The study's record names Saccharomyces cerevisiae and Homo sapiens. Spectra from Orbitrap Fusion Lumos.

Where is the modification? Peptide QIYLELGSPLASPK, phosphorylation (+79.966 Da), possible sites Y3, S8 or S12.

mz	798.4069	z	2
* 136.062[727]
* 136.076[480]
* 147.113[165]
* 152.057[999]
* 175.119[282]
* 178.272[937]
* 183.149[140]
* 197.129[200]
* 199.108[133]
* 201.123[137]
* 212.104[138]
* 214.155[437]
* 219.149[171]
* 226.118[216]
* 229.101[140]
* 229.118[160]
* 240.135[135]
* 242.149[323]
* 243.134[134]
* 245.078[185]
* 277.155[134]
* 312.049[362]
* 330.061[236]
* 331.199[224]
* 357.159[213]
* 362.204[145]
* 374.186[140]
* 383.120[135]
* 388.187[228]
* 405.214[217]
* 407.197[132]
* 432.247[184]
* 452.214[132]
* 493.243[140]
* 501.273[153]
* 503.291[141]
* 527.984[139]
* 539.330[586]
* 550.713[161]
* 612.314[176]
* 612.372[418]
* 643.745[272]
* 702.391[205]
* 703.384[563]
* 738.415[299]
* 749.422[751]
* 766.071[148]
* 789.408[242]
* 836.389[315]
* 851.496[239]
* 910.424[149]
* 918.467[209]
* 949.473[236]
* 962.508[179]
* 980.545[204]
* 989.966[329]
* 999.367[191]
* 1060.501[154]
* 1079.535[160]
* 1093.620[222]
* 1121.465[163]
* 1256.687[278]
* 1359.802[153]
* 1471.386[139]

What is seen for y_3 at 331.199 and y_6 at 612.372 fits S8 and does not fit S12. Ion evidence (b_3 at 405.214, y_8 at 836.389 and y_9 at 949.473) fits S8, not Y3. Localized to S8: QIYLELGS(+79.97)PLASPK.

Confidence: 99%
Fragment matches:
147.113 y_1
331.199 y_3
612.372 y_6
836.389 y_8
949.473 y_9
242.149 b_2
405.214 b_3
738.415 y_8-98
851.496 y_9-98
980.545 y_10-98
1060.501 y_10-18
1093.620 y_11-98
1256.687 y_12-98
388.187 b_3-17
501.273 b_4-17
214.155 a_2
749.422 prec-98^2
789.408 prec-18^2
136.076 imm(Y)